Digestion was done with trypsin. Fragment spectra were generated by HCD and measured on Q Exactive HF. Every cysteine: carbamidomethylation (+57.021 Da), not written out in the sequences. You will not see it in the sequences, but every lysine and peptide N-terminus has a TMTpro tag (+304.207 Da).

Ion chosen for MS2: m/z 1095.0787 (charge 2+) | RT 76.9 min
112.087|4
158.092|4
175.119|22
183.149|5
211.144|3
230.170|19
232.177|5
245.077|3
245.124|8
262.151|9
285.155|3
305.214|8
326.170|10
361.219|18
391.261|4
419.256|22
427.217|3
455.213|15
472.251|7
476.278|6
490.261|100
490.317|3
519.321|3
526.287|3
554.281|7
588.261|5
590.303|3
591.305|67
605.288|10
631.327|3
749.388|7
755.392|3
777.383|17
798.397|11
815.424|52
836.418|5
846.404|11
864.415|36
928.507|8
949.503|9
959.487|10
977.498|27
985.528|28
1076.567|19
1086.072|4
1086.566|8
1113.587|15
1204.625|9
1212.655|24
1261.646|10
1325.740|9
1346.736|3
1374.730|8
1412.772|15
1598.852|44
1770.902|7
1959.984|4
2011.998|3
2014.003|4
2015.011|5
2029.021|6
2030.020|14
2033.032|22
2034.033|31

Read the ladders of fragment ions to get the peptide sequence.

Converting the precursor at m/z 1095.0787 (2+) to neutral mass gives 2188.143 Da.

Take water plus a proton (19.018) as the start and read the y series from the C-terminus:
y1 175.119: +156.101 = R
y2 262.151: +87.032 = S
y3 361.219: +99.068 = V
y4 490.261: +129.042 = E
y5 605.288: +115.027 = D
y7 815.424: +210.136 = a gap that fits L/I + P (order open)
y8 928.507: +113.083 = L/I
y9 985.528: +57.021 = G
y10 1113.587: +128.059 = Q
y11 1212.655: +99.068 = V
y12 1325.740: +113.085 = L/I
y13 1412.772: +87.032 = S
y14 1598.852: +186.080 = W
y16 1770.902: +172.050 = a gap that fits D + G (order open)
Gap from the last y ion to MH+: 418.25 = N with the terminal +304.21

Here is the b series, read from the N-terminus and starting from a proton (1.007):
b1 419.256: +418.249 = N with the terminal +304.21
b2 476.278: +57.022 = G
b3 591.305: +115.027 = D
b4 777.383: +186.078 = W
b5 864.415: +87.032 = S
b6 977.498: +113.083 = L/I
b7 1076.567: +99.069 = V
b8 1204.625: +128.058 = Q
b9 1261.646: +57.021 = G
b10 1374.730: +113.084 = L/I

Reading, N- to C-terminus: NGDWSLVQGL[210.136 Da]DEVSR (unresolved stretches are given as masses). Leu and Ile weigh the same, so both are written L.

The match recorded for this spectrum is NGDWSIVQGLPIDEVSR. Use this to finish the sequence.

210.136: PI, 210.137 by calculation
Total: 2188.145 Da calculated, 2188.143 Da from the precursor.

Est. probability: 0.99
Fragment annotation: imm. R-NH3 at 112.087; y1-NH3 at 158.092; y1 at 175.119; internal-LP-CO at 183.149; internal-LP at 211.144; internal-DE at 245.077; y2-NH3 at 245.124; y2 at 262.151; internal-VQG at 285.155; intact tag at 305.214; internal-PID at 326.170; y3 at 361.219; a1 at 391.261; b1 at 419.256; internal-PIDE at 455.213; y4-H2O at 472.251; b2 at 476.278; y4 at 490.261; internal-PIDEV at 554.281; y5-NH3 at 588.261; b3 at 591.305; y5 at 605.288; a4 at 749.388; b4 at 777.383; y7-NH3 at 798.397; y7 at 815.424; a5 at 836.418; b5-H2O at 846.404; b5 at 864.415; y8 at 928.507; a6 at 949.503; b6-H2O at 959.487; b6 at 977.498; y9 at 985.528; b7 at 1076.567; parent-H2O^2+ at 1086.072; parent-NH3^2+ at 1086.566; y10 at 1113.587; b8 at 1204.625; y11 at 1212.655; b9 at 1261.646; y12 at 1325.740; a10 at 1346.736; b10 at 1374.730; y13 at 1412.772; y14 at 1598.852; y16 at 1770.902